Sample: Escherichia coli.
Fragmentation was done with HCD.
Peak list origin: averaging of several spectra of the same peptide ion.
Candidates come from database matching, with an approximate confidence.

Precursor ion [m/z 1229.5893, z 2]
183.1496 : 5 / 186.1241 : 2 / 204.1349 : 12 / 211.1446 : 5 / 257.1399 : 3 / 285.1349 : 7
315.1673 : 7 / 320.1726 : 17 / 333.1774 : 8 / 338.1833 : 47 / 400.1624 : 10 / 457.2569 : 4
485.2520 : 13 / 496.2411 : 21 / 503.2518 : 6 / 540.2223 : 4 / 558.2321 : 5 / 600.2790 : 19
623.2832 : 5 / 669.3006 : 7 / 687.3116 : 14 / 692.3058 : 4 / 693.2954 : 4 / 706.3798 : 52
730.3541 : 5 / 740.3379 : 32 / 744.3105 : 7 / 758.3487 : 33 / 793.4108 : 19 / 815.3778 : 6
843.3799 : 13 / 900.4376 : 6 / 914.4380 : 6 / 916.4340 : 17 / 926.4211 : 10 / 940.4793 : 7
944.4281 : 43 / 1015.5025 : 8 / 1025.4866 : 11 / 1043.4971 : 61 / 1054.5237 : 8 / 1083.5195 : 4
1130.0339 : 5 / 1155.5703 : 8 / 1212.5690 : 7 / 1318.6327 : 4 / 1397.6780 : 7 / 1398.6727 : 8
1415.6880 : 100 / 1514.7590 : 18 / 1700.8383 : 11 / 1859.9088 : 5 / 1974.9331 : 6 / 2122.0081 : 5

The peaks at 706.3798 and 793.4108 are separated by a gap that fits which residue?
Taking the difference yields 87.0310, in agreement with serine (S), residue mass 87.0320.

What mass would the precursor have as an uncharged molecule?
The m/z less the proton mass (1.00728), all multiplied by 2, is 2457.164 Da.

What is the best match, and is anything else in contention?
SIHFDSAWVPYTNFSPIYEGK (confidence 99%)

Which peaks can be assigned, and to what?
* 183.1496 = PI-CO internal
* 186.1241 = y2-H2O
* 204.1349 = y2
* 211.1446 = PI internal
* 257.1399 = HF-CO internal
* 285.1349 = HF internal
* 315.1673 = y3-H2O
* 320.1726 = b3-H2O
* 333.1774 = y3
* 338.1833 = b3
* 400.1624 = HFD internal
* 457.2569 = a4
* 485.2520 = b4
* 496.2411 = y4
* 503.2518 = PIYE internal
* 600.2790 = b5
* 623.2832 = PYTNF internal
* 669.3006 = b6-H2O
* 687.3116 = b6
* 706.3798 = y6
* 730.3541 = a7
* 740.3379 = b7-H2O
* 758.3487 = b7
* 793.4108 = y7
* 916.4340 = b16-H2O++
* 926.4211 = b8-H2O
* 940.4793 = y8
* 944.4281 = b8
* 1015.5025 = a9
* 1025.4866 = b9-H2O
* 1043.4971 = b9
* 1054.5237 = y9
* 1155.5703 = y10
* 1318.6327 = y11
* 1397.6780 = y12-H2O
* 1398.6727 = y12-NH3
* 1415.6880 = y12
* 1514.7590 = y13
* 1700.8383 = y14

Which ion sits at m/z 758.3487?
The signal at m/z 758.3487 corresponds to b7, namely the first 7 residues (SIHFDSA), charge 1+.